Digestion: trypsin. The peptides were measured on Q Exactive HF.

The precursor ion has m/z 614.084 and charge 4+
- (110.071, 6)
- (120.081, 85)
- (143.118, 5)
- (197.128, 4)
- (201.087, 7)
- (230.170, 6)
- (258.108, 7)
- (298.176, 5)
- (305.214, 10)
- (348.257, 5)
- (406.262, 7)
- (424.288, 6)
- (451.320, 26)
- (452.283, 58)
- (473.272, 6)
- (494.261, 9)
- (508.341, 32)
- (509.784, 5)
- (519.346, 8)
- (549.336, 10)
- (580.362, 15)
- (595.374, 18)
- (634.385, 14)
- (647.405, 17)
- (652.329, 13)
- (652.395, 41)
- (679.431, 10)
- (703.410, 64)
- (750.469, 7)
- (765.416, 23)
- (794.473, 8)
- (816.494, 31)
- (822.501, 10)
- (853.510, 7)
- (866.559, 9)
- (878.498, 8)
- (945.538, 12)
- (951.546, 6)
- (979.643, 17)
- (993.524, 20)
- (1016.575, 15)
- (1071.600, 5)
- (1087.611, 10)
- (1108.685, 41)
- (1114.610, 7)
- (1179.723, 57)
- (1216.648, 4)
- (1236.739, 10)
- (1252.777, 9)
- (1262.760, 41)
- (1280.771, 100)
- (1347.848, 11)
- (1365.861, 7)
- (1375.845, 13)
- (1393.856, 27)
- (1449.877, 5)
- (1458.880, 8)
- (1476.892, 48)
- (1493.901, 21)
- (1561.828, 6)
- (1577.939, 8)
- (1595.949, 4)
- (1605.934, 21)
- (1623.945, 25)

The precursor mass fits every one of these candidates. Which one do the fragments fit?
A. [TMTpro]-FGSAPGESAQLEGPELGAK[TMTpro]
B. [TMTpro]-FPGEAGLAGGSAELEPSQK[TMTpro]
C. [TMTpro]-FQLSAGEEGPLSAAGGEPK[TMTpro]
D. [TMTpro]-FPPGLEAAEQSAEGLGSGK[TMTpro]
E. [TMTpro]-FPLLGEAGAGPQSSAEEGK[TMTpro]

[TMTpro]-FPPGLEAAEQSAEGLGSGK[TMTpro], listed as D. Per candidate, the matched b and y ions number 2 for A, 4 for B, 2 for C, 14 for D and 4 for E.

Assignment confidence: 0.99
Peaks accounted for:
120.081 → imm(F)
258.108 → int. AEG
305.214 → intact tag
424.288 → a1
451.320 → y1
452.283 → b1
494.261 → int. PPGLE
508.341 → y2
549.336 → b2
595.374 → y3
634.385 → y4-H2O
652.395 → y4
703.410 → b4
816.494 → b5
822.501 → y6
945.538 → b6
951.546 → y7
1016.575 → b7
1087.611 → b8
1216.648 → b9